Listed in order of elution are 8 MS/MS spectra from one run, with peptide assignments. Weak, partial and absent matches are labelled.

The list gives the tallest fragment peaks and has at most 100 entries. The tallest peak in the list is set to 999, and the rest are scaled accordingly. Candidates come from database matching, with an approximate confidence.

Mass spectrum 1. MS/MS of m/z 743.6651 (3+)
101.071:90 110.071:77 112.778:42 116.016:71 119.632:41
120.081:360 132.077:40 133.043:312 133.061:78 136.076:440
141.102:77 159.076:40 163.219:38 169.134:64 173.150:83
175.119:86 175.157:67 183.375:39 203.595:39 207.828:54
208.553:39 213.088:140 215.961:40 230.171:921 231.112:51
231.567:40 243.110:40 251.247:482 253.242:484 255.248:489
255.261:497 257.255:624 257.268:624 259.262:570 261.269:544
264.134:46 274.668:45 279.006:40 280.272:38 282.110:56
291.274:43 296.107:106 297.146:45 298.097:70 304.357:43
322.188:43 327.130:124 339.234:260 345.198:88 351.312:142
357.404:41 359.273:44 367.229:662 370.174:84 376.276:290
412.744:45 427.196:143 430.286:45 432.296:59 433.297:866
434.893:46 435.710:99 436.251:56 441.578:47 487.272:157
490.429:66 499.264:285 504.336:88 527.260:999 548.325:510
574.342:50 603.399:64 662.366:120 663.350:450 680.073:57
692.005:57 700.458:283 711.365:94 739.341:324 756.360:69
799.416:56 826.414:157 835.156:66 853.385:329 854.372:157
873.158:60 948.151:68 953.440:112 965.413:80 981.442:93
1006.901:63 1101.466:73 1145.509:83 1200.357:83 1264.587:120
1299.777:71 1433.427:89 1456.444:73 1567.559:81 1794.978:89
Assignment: [TMT6plex]-HC[Carbamidomethyl]PDNQFDC[Carbamidomethyl]YN[Deamidated]N[Deamidated]GK[TMT6plex], firm, 99%
Elemental formula: C88[13C]8H139N23[15N]2O32S2
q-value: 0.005
Assigned peaks: 101.071 -> immonium Q, 110.071 -> immonium H, 120.081 -> immonium F, 133.043 -> immonium C(cam), 136.076 -> immonium Y, 230.171 -> cleaved tag, 264.134 -> b2++, 274.668 -> y3++, 327.130 -> internal PDN, 339.234 -> a1, 367.229 -> b1, 370.174 -> b4++, 376.276 -> y1, 427.196 -> b5++, 433.297 -> y2, 499.264 -> a2, 527.260 -> b2, 548.325 -> y3, 663.350 -> y4, 739.341 -> b4, 826.414 -> y5, 853.385 -> b5, 953.440 -> a6, 981.442 -> b6, 1101.466 -> y7

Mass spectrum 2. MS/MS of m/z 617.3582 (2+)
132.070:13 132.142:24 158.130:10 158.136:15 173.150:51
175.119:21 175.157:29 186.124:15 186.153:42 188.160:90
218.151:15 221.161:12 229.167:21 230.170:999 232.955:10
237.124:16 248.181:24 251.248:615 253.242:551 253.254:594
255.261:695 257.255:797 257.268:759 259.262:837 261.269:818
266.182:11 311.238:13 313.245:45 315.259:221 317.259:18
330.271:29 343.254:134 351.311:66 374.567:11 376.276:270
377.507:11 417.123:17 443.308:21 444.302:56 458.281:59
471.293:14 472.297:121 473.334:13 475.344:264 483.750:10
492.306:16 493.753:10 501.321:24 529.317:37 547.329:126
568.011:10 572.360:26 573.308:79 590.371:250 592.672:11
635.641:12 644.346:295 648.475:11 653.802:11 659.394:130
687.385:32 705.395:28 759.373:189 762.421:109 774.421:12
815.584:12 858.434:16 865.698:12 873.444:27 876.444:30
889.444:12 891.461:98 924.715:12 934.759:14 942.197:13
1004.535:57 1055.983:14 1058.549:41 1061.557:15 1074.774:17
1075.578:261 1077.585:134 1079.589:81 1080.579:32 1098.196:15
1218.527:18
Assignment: [TMT6plex]-IEGN[Deamidated]DVK[TMT6plex], firm, 99%
Elemental formula: C48[13C]8H94N10[15N]2O18
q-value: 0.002
Assigned peaks: 230.170 -> cleaved tag, 315.259 -> a1, 343.254 -> b1, 376.276 -> y1, 417.123 -> internal EGN[Deamidated]D, 444.302 -> a2, 472.297 -> b2, 475.344 -> y2, 501.321 -> a3, 529.317 -> b3, 572.360 -> y3-H2O, 590.371 -> y3, 644.346 -> b4, 687.385 -> y4-H2O, 705.395 -> y4, 759.373 -> b5, 762.421 -> y5, 858.434 -> b6, 873.444 -> y6-H2O, 891.461 -> y6

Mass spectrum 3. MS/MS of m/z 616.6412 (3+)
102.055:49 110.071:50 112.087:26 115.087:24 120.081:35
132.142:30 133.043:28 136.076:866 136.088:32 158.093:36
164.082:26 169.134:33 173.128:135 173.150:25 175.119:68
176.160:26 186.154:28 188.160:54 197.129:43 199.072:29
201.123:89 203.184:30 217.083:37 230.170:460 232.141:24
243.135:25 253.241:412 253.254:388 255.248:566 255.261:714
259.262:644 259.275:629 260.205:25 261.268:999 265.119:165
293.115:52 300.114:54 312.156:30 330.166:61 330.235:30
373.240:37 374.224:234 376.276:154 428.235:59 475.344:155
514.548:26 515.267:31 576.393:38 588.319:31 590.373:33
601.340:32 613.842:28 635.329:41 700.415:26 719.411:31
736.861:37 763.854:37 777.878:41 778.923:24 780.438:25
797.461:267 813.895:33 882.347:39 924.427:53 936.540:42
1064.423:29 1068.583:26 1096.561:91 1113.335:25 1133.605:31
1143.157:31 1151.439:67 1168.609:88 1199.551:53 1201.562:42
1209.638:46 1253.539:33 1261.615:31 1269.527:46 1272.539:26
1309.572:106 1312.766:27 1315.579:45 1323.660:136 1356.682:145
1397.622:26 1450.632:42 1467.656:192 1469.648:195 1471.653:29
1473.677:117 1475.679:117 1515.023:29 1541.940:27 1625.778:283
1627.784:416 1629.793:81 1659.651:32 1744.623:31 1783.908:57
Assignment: [TMT6plex]-M[Oxidation]DSTANEIEDVK[TMT6plex] with a sodium ion in place of a proton (+21.982 Da); the site is not settled, speculative, 35%
Assigned peaks: 102.055 -> immonium E, 230.170 -> cleaved tag, 376.276 -> y1, 428.235 -> b2-CH4SO, 475.344 -> y2, 515.267 -> b3-CH4SO, 590.373 -> y3, 635.329 -> y9++, 719.411 -> y4, 1168.609 -> y8, 1309.572 -> b10-CH4SO, 1356.682 -> y10

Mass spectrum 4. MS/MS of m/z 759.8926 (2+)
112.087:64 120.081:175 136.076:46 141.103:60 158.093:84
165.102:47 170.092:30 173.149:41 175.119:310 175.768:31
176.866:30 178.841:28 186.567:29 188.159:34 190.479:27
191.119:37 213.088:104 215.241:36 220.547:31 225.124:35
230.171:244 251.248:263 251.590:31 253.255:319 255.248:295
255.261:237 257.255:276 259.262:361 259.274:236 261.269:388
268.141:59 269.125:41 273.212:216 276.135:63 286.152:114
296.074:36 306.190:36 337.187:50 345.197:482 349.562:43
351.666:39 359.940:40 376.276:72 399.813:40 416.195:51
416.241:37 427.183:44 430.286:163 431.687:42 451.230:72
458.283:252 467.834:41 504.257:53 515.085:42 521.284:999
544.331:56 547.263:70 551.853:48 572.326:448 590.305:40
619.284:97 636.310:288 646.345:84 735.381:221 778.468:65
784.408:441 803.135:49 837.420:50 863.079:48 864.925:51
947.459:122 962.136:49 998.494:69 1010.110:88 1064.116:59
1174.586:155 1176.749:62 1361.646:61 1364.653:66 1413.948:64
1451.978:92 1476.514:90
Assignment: [TMT6plex]-DLNPDVN[Deamidated]AFQR, firm, 99%
Elemental formula: C63[13C]4H104N17[15N]O22
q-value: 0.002
Assigned peaks: 112.087 -> immonium R-NH3, 120.081 -> immonium F, 158.093 -> y1-NH3, 175.119 -> y1, 213.088 -> internal PD, 230.171 -> cleaved tag, 276.135 -> internal FQ, 286.152 -> y2-NH3, 345.197 -> b1, 427.183 -> internal PDVN[Deamidated], 430.286 -> a2, 458.283 -> b2, 504.257 -> y4-NH3, 521.284 -> y4, 544.331 -> a3, 572.326 -> b3, 619.284 -> y5-NH3, 636.310 -> y5, 735.381 -> y6, 784.408 -> b5, 947.459 -> y8, 998.494 -> b7, 1174.586 -> y10

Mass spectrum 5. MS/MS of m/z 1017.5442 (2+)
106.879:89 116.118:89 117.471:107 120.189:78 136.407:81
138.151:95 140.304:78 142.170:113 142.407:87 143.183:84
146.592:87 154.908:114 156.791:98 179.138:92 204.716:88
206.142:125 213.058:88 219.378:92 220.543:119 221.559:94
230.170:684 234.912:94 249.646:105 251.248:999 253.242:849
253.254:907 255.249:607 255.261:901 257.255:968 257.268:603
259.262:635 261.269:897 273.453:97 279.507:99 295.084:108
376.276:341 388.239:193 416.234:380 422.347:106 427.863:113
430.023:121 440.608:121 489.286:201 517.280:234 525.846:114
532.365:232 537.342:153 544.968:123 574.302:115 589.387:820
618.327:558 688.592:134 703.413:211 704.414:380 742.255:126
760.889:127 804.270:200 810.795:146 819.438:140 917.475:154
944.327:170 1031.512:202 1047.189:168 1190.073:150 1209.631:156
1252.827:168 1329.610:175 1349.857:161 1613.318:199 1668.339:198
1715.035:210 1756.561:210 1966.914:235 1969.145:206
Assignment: [TMT6plex]-GETTIGENIADN[Deamidated]GGVK[TMT6plex], good, 90%
Elemental formula: C80[13C]8H146N20[15N]2O32
Assigned peaks: 230.170 -> cleaved tag, 376.276 -> y1, 388.239 -> a2, 416.234 -> b2, 489.286 -> a3, 517.280 -> b3, 532.365 -> y3, 589.387 -> y4, 618.327 -> b4, 704.414 -> y5, 819.438 -> y6, 917.475 -> b7, 1031.512 -> b8

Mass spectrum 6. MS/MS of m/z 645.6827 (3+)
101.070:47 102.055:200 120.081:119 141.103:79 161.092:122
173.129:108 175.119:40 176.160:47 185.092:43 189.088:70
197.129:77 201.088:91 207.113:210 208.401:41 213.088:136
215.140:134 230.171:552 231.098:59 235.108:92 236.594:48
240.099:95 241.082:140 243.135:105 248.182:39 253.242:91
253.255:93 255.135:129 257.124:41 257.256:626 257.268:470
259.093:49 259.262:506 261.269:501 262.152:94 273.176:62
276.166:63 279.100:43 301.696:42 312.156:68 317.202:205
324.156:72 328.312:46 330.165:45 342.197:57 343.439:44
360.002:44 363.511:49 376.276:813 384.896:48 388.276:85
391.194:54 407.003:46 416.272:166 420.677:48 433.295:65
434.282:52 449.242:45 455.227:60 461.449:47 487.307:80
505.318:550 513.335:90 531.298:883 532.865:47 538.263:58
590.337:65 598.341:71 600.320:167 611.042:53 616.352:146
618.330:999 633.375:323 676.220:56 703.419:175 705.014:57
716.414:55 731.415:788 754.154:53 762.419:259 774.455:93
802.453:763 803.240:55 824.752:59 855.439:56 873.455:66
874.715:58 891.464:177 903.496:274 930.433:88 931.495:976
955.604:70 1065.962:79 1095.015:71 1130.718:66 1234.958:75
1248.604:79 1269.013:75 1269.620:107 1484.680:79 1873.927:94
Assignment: [TMT6plex]-SVDSLAEIEEQEK[TMT6plex], fair, 75%
Assigned peaks: 101.070 -> immonium Q, 102.055 -> immonium E, 201.088 -> internal AE, 215.140 -> internal EI-CO, 230.171 -> cleaved tag, 231.098 -> internal EE-CO, 241.082 -> internal EE-H2O, 243.135 -> internal EI, 259.093 -> internal EE, 317.202 -> b1, 376.276 -> y1, 388.276 -> a2, 416.272 -> b2, 487.307 -> y2-H2O, 505.318 -> y2, 531.298 -> b3, 590.337 -> a4, 600.320 -> b4-H2O, 616.352 -> y3-NH3, 618.330 -> b4, 633.375 -> y3, 703.419 -> a5, 731.415 -> b5, 762.419 -> y4, 774.455 -> a6, 802.453 -> b6, 873.455 -> y5-H2O, 891.464 -> y5, 903.496 -> a7, 931.495 -> b7

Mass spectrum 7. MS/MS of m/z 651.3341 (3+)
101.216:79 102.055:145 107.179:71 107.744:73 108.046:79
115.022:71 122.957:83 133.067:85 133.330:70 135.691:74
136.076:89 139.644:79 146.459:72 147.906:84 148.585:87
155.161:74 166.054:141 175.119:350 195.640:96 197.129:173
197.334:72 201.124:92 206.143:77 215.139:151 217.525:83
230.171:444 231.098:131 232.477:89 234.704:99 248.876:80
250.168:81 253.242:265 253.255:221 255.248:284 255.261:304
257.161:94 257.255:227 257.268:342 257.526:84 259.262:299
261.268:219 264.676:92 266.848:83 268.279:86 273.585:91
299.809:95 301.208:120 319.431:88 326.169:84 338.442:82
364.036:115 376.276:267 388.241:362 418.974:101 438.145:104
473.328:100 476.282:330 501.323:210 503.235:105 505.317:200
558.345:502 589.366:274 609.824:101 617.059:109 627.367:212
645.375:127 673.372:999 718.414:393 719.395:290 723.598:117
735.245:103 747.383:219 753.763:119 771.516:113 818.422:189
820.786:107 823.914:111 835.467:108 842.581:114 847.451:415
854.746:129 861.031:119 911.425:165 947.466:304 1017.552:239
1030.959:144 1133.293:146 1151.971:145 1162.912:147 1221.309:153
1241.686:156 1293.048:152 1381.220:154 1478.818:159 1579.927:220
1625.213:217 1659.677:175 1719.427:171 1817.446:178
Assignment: [TMT6plex]-ASIGN[Deamidated]M[Oxidation]N[Deamidated]GIEEITTVR, firm, 99%
Elemental formula: C78[13C]4H139N20[15N]O31S
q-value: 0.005
Assigned peaks: 102.055 -> immonium E, 175.119 -> y1, 230.171 -> cleaved tag, 257.161 -> y2-NH3, 301.208 -> b1, 388.241 -> b2, 473.328 -> a3, 476.282 -> y4, 501.323 -> b3, 558.345 -> b4, 589.366 -> y5, 645.375 -> a5, 673.372 -> b5, 718.414 -> y6, 847.451 -> y7, 1017.552 -> y9

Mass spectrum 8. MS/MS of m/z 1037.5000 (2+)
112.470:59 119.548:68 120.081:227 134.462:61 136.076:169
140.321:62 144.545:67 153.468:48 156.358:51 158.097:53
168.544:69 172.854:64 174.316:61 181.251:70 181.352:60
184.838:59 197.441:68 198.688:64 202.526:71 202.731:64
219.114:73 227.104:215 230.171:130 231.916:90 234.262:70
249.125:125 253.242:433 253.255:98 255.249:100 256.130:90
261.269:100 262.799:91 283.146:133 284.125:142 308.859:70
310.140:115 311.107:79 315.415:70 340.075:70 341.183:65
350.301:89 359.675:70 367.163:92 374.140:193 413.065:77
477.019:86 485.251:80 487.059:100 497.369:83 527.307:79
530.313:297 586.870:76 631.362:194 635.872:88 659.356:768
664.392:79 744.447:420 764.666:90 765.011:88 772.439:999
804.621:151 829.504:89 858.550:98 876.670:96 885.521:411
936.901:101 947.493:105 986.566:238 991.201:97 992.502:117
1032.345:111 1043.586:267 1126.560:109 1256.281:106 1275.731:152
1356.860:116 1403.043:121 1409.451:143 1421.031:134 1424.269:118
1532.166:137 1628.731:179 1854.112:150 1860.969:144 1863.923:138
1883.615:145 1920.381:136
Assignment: K[TMT6plex]GDEIITGPEM[Oxidation]YFEAE, tentative, 45%
Assigned peaks: 120.081 -> immonium F, 136.076 -> immonium Y, 230.171 -> cleaved tag, 256.130 -> internal TGP, 284.125 -> internal GPE, 374.140 -> internal PEM[Oxidation], 530.313 -> b3, 631.362 -> a4, 659.356 -> b4, 744.447 -> a5, 772.439 -> b5, 885.521 -> b6, 986.566 -> b7, 1043.586 -> b8

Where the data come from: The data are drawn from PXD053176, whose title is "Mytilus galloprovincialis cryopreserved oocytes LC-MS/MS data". Organism of origin: Mytilus galloprovincialis. Recorded for this sample: material: oocytes; multiplexed conditions: seawater control, DMSO 1.5 M, ethylene glycol 1.5 M, each cryoprotectant with flash freezing or monitored slow freezing; fraction: 2. Proteins were cut into peptides with trypsin. Mass spectrometer: LTQ Orbitrap Elite.